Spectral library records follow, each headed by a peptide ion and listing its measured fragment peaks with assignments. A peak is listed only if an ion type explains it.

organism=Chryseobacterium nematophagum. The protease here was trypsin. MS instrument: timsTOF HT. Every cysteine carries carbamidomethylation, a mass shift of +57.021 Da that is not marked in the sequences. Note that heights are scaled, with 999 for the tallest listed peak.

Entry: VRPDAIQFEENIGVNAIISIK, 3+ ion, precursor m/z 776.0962
[1735.862, 169] (b16-18),
[1412.734, 357] (b12),
[1299.632, 762] (b11),
[1185.589, 271] (b10),
[1142.696, 63] (y11+i),
[1141.700, 63] (y11),
[1057.553, 88] (b9+i),
[1056.555, 126] (b9),
[927.506, 192] (b8),
[914.568, 999] (y9),
[857.541, 234] (y8),
[832.916, 71] (b15-18^2),
[780.443, 303] (b7),
[765.418, 102] (y14-17^2),
[758.480, 232] (y7),
[735.371, 57] (b13^2),
[698.352, 64] (b12-17^2),
[652.383, 181] (b6),
[644.437, 68] (y6),
[641.815, 64] (b11-17^2),
[593.303, 209] (b10^2),
[573.394, 69] (y5),
[460.315, 154] (y4),
[347.228, 120] (y3)
Confidence: 99%